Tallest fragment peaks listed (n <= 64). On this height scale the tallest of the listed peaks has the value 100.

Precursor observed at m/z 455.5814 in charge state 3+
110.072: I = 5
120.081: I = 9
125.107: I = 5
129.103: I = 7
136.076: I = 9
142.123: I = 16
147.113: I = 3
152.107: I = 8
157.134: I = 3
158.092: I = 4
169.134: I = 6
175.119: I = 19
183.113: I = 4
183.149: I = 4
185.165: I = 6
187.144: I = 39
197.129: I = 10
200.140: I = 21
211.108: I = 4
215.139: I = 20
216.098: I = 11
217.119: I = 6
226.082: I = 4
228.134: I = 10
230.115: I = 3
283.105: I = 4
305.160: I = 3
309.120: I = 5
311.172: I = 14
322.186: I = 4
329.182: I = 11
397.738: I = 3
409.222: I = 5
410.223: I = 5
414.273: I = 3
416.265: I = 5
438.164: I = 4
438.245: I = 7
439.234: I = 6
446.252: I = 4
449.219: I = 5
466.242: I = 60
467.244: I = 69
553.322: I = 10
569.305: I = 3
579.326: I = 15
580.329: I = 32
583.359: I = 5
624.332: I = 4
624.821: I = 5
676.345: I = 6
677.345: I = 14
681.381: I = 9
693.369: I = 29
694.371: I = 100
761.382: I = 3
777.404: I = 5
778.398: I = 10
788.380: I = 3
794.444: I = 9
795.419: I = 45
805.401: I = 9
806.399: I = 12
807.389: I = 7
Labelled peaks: 175.119 y1, 416.265 y3, 553.322 y4, 681.381 y5, 397.738 y6++, 569.305 y9++, 228.134 b2, 158.092 y1-NH3, 624.332 y10-H2O++, 624.821 y10-NH3++, 211.108 b2-NH3, 200.140 a2, 329.182 a3, 110.072 imm H
Ranking:
1. VQEDVLQHLQR: confident
Modified residues: none; Error: +1.1 ppm; Intensity explained: 14%; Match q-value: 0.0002; Source protein: Bifunctional aspartokinase/homoserine dehydrogenase (VC_2684, Q9KNP7); Residues: 325-335; Species: Vibrio cholerae; Neutral mass: 1363.722 Da
Probable co-eluting peptide: LTNIGSFR [z=2] - 215.139 b2, 322.186 y2, 409.222 y3, 466.242 y4, 579.326 y5, 693.369 y6

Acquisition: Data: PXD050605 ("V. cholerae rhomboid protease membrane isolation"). This one is from Vibrio cholerae O1 biovar El Tor str. N16961. Experimental condition: strain: N16961; material: membrane fraction; fraction: gel band 10. Enzyme: trypsin. MS/MS acquired on Orbitrap Fusion Lumos.